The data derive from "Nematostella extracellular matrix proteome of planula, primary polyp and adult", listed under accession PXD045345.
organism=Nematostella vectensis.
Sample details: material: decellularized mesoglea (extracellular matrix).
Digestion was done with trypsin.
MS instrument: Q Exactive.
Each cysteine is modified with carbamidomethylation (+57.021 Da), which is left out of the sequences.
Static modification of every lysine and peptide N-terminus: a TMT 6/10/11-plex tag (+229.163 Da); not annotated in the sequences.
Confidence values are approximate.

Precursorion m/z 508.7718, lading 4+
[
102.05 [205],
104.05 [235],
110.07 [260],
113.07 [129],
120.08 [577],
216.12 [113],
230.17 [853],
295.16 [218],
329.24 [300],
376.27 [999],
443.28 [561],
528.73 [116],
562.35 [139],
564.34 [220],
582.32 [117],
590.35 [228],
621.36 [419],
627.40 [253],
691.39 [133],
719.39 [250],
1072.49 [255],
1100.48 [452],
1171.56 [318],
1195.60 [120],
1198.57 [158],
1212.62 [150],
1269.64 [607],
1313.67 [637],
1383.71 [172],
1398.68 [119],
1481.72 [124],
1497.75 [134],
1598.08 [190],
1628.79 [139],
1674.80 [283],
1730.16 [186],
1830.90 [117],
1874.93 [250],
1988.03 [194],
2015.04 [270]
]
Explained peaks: none made
Putative peptide: none found